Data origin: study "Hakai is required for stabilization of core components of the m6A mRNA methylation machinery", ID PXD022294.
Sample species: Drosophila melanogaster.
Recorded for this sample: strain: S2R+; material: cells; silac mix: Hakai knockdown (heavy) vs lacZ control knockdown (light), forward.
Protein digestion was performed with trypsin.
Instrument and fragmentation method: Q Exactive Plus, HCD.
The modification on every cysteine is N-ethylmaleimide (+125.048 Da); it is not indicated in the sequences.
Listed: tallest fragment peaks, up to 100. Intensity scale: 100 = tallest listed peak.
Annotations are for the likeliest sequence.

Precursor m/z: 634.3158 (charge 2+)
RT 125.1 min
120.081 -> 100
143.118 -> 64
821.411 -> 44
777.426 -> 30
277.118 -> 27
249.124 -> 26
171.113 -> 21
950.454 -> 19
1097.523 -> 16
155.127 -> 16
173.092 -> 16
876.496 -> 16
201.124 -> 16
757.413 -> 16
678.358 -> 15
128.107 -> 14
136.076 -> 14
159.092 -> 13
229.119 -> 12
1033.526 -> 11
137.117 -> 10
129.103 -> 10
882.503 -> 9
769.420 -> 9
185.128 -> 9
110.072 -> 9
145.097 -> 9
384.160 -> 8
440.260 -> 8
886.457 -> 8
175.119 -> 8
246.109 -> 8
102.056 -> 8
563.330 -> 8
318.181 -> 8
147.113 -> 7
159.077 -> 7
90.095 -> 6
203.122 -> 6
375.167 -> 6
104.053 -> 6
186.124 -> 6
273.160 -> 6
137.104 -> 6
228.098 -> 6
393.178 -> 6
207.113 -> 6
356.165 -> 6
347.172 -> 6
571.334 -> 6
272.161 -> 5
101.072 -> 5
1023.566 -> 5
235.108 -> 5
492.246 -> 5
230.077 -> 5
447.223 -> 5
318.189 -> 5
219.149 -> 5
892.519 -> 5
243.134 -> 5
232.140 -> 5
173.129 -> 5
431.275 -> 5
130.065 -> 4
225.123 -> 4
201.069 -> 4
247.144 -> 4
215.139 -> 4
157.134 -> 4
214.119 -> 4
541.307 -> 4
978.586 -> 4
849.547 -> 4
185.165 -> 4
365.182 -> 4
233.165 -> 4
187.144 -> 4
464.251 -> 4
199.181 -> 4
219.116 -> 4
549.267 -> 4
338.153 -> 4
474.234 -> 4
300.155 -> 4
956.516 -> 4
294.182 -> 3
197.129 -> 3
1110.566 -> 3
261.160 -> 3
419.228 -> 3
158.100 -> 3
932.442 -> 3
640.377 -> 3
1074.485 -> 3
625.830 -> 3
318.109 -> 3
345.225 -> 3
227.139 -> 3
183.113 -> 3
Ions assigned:
  155.127 y1
  318.189 y2
  431.275 y3
  821.411 y6
  1097.523 y8
  549.267 y8^2
  171.113 b2
  318.181 b3
  447.223 b4
  950.454 b8
  137.117 y1-18
  571.334 y5-64
  757.413 y6-64
  886.457 y7-64
  1033.526 y8-64
  932.442 b8-18
  143.118 a2
  419.228 a4
  102.056 Imm-E
  104.053 Imm-M
  120.081 Imm-F
  136.076 Imm-Y
  159.092 Imm-W
Possible peptides:
#1 GIFEWGM[Oxidation]LYK[Label:13C(6)15N(2)] | 75%
#2 GIFEW[Oxidation]GMLYK[Label:13C(6)15N(2)] | 15%
Protein match: N-acetylgalactosaminyltransferase 7 (Pgant7, Q8MV48) | Position in protein: 286-295 | Neutral mass: 1266.617 Da